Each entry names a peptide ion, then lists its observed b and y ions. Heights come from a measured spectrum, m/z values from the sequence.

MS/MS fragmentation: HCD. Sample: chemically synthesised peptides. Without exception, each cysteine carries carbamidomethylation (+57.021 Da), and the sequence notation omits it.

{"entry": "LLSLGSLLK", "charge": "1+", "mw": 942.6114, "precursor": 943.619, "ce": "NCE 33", "mzs": [147.113, 227.175, 260.197, 314.207, 373.281, 427.292, 460.313, 484.313, 517.334, 571.345, 630.419, 684.429, 717.451, 797.513, 830.535], "intensities": [29, 33, 30, 58, 44, 11, 49, 33, 100, 75, 60, 37, 95, 14, 10], "annotation": ["y(1)", "b(2)", "y(2)", "b(3)", "y(3)", "b(4)", "y(4)", "b(5)", "y(5)", "b(6)", "y(6)", "b(7)", "y(7)", "b(8)", "y(8)"]}

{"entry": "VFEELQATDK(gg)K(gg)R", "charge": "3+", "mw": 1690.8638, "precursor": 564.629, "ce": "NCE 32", "mzs": [175.119, 247.144, 330.201, 376.187, 387.714, 417.257, 438.238, 473.757, 505.229, 537.786, 594.328, 658.849, 659.395, 723.371, 774.422, 796.905, 875.469, 946.506, 1074.565, 1187.649, 1316.692], "intensities": [14, 27, 2, 4, 2, 16, 5, 7, 3, 9, 20, 14, 24, 30, 36, 20, 66, 100, 37, 8, 5], "annotation": ["y(1)", "b(2)", "y(3)++", "b(3)", "y(4)++", "y(2)", "y(5)++", "y(6)++", "b(4)", "y(7)++", "y(8)++", "y(9)++", "y(3)", "y(10)++", "y(4)", "y(11)++", "y(5)", "y(6)", "y(7)", "y(8)", "y(9)"]}

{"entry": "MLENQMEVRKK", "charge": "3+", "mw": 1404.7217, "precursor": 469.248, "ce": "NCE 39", "mzs": [147.113, 245.132, 275.208, 431.309, 459.763, 516.785, 530.377, 581.306, 637.848, 659.420, 790.460, 918.519, 1032.562, 1161.604], "intensities": [48, 16, 12, 30, 8, 15, 62, 15, 6, 91, 100, 26, 31, 9], "annotation": ["y(1)", "b(2)", "y(2)", "y(3)", "y(7)++", "y(8)++", "y(4)", "y(9)++", "y(10)++", "y(5)", "y(6)", "y(7)", "y(8)", "y(9)"]}

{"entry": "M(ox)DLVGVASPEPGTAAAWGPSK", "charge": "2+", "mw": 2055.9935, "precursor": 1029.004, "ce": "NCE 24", "mzs": [147.113, 263.070, 331.198, 376.154, 388.219, 475.222, 532.244, 574.298, 586.291, 631.312, 634.817, 645.336, 678.333, 702.349, 716.373, 787.410, 789.381, 791.897, 841.431, 888.457, 897.973, 1015.477, 1042.532, 1171.574, 1268.627, 1341.635, 1355.659, 1412.673, 1426.696, 1483.710, 1525.765, 1582.786, 1669.789, 1681.854], "intensities": [2, 16, 9, 58, 29, 42, 23, 16, 3, 40, 3, 10, 2, 32, 7, 4, 34, 4, 6, 2, 2, 11, 44, 3, 100, 2, 61, 2, 70, 3, 8, 41, 4, 7], "annotation": ["y(1)", "b(2)", "y(3)", "b(3)", "y(4)", "b(4)", "b(5)", "y(5)", "y(12)++", "b(6)", "y(13)++", "y(6)", "y(14)++", "b(7)", "y(7)", "y(8)", "b(8)", "y(17)++", "y(18)++", "y(9)", "y(19)++", "b(10)", "y(11)", "y(12)", "y(13)", "b(14)", "y(14)", "b(15)", "y(15)", "b(16)", "y(16)", "y(17)", "b(17)", "y(18)"]}

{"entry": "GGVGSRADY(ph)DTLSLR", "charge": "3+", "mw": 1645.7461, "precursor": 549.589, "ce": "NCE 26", "mzs": [136.074, 175.119, 214.119, 375.235, 488.319, 529.701, 580.224, 589.367, 645.298, 688.814, 700.337, 704.394, 717.325, 766.859, 947.423], "intensities": [2, 2, 4, 11, 7, 2, 3, 4, 2, 11, 1, 3, 100, 7, 2], "annotation": ["immonium Y", "y(1)", "b(3)", "y(3)", "y(4)", "b(10)++", "b(11)++", "y(5)", "y(10)++", "y(11)++", "b(8)", "y(6)", "y(12)++", "y(13)++", "y(7)"]}

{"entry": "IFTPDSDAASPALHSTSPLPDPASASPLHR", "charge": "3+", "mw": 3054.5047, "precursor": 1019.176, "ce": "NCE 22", "mzs": [261.160, 362.207, 468.257, 574.287, 679.365, 935.506, 954.971, 1026.037, 1061.010, 1069.553, 1105.072, 1140.590, 1147.585, 1198.104, 1241.620, 1299.133, 1347.660, 1357.722, 1398.183], "intensities": [33, 33, 12, 25, 8, 21, 12, 17, 4, 17, 12, 8, 17, 12, 8, 4, 100, 8, 29], "annotation": ["b(2)", "b(3)", "y(9)++", "b(5)", "y(13)++", "y(9)", "b(19)++", "y(20)++", "b(21)++", "y(21)++", "y(22)++", "y(23)++", "y(11)", "y(24)++", "y(25)++", "y(26)++", "y(27)++", "y(13)", "y(28)++"]}

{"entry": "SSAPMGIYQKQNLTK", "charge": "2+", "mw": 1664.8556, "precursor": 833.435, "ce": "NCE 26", "mzs": [147.113, 248.160, 343.161, 361.245, 531.223, 596.838, 603.346, 644.307, 710.884, 731.441, 746.403, 859.500, 1022.563, 1135.647, 1192.668, 1323.709, 1418.710, 1420.762], "intensities": [6, 7, 5, 2, 2, 3, 5, 6, 100, 5, 27, 8, 24, 6, 11, 3, 3, 8], "annotation": ["y(1)", "y(2)", "b(4)", "y(3)", "b(6)", "y(10)++", "y(5)", "b(7)", "y(12)++", "y(6)", "y(13)++", "y(7)", "y(8)", "y(9)", "y(10)", "y(11)", "b(13)", "y(12)"]}

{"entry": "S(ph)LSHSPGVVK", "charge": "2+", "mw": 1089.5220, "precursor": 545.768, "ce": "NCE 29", "mzs": [147.113, 246.181, 281.090, 362.211, 405.727, 462.269, 499.324, 586.356, 592.213, 723.415, 810.447, 845.355, 944.424], "intensities": [100, 67, 8, 54, 56, 10, 37, 56, 15, 37, 9, 24, 11], "annotation": ["y(1)", "y(2)", "b(2)", "y(7)++", "y(8)++", "y(9)++", "y(5)", "y(6)", "b(5)", "y(7)", "y(8)", "b(8)", "b(9)"]}

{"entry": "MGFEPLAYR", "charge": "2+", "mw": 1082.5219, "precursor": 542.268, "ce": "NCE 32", "mzs": [175.119, 189.069, 310.182, 336.138, 338.182, 409.219, 465.180, 522.303, 619.356, 748.399, 895.467, 952.489], "intensities": [5, 15, 15, 20, 4, 7, 3, 5, 100, 17, 8, 26], "annotation": ["y(1)", "b(2)", "y(5)++", "b(3)", "y(2)", "y(3)", "b(4)", "y(4)", "y(5)", "y(6)", "y(7)", "y(8)"]}

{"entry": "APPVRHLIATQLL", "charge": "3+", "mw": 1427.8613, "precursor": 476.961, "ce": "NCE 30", "mzs": [132.102, 169.097, 245.186, 261.163, 329.693, 386.235, 442.777, 478.295, 521.319, 528.819, 592.849, 649.391, 658.378, 771.462, 884.547, 955.584, 1056.631, 1184.690], "intensities": [88, 34, 31, 2, 3, 37, 64, 71, 5, 65, 100, 17, 8, 18, 18, 10, 8, 8], "annotation": ["y(1)", "b(2)", "y(2)", "b(5)++", "b(6)++", "b(7)++", "b(8)++", "b(9)++", "b(5)", "b(10)++", "b(11)++", "b(12)++", "b(6)", "b(7)", "b(8)", "b(9)", "b(10)", "b(11)"]}

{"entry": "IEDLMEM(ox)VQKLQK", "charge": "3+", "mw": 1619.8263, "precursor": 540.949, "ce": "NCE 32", "mzs": [147.113, 243.134, 275.171, 358.161, 388.255, 445.760, 510.281, 516.350, 575.802, 632.344, 644.409, 689.857, 743.477, 754.378, 890.513, 1019.555, 1150.596, 1233.585], "intensities": [31, 60, 18, 49, 22, 9, 22, 24, 51, 33, 25, 100, 26, 82, 21, 30, 14, 8], "annotation": ["y(1)", "b(2)", "y(2)", "b(3)", "y(3)", "y(7)++", "y(8)++", "y(4)", "y(9)++", "y(10)++", "y(5)", "y(11)++", "y(6)", "y(12)++", "y(7)", "y(8)", "y(9)", "b(10)"]}

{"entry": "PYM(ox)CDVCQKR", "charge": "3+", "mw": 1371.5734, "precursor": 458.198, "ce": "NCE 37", "mzs": [175.119, 261.123, 296.155, 303.214, 345.689, 403.203, 408.159, 431.272, 483.218, 556.736, 568.189, 591.303, 638.268, 683.216, 690.372, 782.285, 805.398, 965.429], "intensities": [47, 20, 16, 21, 14, 3, 22, 42, 17, 8, 5, 100, 2, 22, 39, 1, 35, 47], "annotation": ["y(1)", "b(2)", "y(4)++", "y(2)", "y(5)++", "y(6)++", "b(3)", "y(3)", "y(7)++", "y(8)++", "b(4)", "y(4)", "y(9)++", "b(5)", "y(5)", "b(6)", "y(6)", "y(7)"]}

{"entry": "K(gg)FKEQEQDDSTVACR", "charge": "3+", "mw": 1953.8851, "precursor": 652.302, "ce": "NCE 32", "mzs": [175.119, 253.131, 303.655, 335.150, 388.208, 390.214, 406.187, 452.730, 505.255, 516.759, 518.309, 526.227, 574.273, 606.303, 631.786, 647.351, 675.302, 693.335, 725.826, 775.410, 783.347, 808.362, 856.881, 904.452, 923.389, 1032.511, 1051.447, 1147.538, 1180.490, 1262.565, 1349.597, 1437.591], "intensities": [15, 2, 1, 17, 6, 20, 88, 18, 81, 11, 6, 2, 12, 77, 12, 11, 8, 94, 3, 20, 13, 75, 6, 28, 100, 5, 23, 4, 6, 2, 2, 2], "annotation": ["y(1)", "y(4)++", "y(5)++", "y(2)", "b(5)++", "b(2)", "y(3)", "b(6)++", "y(4)", "b(7)++", "b(3)", "y(9)++", "b(8)++", "y(5)", "b(9)++", "b(4)", "b(10)++", "y(6)", "b(11)++", "b(5)", "y(13)++", "y(7)", "y(14)++", "b(6)", "y(8)", "b(7)", "y(9)", "b(8)", "y(10)", "b(9)", "b(10)", "y(12)"]}

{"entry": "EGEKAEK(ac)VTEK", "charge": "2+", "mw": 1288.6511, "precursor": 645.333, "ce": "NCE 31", "mzs": [147.113, 187.071, 276.155, 316.114, 377.203, 407.701, 444.209, 457.235, 476.271, 487.779, 507.759, 515.246, 552.301, 580.812, 644.289, 646.377, 775.420, 814.394, 846.457, 913.463, 974.552, 1014.510, 1103.594, 1143.553, 1160.616], "intensities": [40, 11, 24, 9, 59, 4, 6, 2, 21, 47, 7, 14, 10, 56, 11, 30, 48, 12, 100, 13, 21, 7, 3, 8, 1], "annotation": ["y(1)", "b(2)", "y(2)", "b(3)", "y(3)", "b(7)++", "b(4)", "b(8)++", "y(4)", "y(8)++", "b(9)++", "b(5)", "y(9)++", "y(10)++", "b(6)", "y(5)", "y(6)", "b(7)", "y(7)", "b(8)", "y(8)", "b(9)", "y(9)", "b(10)", "y(10)"]}